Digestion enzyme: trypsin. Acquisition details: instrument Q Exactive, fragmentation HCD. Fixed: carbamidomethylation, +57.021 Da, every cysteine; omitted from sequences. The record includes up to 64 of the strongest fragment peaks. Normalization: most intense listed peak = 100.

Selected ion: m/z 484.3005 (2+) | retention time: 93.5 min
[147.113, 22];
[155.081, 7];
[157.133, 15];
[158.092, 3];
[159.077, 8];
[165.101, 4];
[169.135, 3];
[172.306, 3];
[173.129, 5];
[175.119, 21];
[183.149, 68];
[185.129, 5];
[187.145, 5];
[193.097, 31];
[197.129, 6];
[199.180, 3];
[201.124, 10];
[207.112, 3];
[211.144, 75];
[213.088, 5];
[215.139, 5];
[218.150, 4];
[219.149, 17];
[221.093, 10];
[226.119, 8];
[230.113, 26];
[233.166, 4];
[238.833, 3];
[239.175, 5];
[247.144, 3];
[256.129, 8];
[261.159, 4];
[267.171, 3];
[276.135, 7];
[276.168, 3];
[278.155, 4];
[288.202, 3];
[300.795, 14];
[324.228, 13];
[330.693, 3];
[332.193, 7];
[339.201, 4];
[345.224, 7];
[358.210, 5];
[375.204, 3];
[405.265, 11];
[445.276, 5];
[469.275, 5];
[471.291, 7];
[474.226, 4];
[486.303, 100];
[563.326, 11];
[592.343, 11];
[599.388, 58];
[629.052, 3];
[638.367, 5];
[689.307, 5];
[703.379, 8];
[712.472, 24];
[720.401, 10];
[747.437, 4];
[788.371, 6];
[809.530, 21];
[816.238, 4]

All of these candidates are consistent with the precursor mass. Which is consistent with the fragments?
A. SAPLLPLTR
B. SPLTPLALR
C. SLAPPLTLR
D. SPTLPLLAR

Answer: A
A count of matched b and y ions gives 9 for A, 2 for B, 4 for C and 1 for D.

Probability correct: 0.99
Ion assignments:
mz,ion
158.092,y1-NH3
159.077,b2
175.119,y1
256.129,b3
276.168,y2
324.228,internal PLL
405.265,y7^2
469.275,y4-NH3
486.303,y4
599.388,y5
712.472,y6
809.530,y7